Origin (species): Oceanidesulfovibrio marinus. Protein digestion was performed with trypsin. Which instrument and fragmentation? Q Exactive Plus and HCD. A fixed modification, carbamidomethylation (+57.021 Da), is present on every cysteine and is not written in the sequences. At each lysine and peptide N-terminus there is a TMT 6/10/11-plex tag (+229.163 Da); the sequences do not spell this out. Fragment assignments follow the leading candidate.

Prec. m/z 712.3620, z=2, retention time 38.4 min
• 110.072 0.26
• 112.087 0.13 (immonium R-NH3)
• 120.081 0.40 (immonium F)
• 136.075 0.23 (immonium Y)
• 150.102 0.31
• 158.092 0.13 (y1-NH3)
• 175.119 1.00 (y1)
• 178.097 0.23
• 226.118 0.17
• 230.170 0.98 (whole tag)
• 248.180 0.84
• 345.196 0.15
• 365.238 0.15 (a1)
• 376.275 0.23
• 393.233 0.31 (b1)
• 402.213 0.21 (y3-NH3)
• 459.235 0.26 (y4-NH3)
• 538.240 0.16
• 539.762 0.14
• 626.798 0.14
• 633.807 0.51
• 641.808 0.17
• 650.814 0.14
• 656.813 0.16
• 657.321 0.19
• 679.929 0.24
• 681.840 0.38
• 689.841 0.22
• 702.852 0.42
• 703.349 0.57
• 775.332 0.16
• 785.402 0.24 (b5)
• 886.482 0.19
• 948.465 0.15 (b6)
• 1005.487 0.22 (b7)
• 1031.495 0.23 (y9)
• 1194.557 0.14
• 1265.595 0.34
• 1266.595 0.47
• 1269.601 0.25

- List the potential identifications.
  YASSFYGPFR
Confidence in the match: near certain

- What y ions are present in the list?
  y1 and y9.

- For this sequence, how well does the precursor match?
  Expected m/z 712.3640; deviation -2.8 ppm.

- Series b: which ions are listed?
  b1, b5, b6 and b7.

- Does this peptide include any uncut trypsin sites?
  None.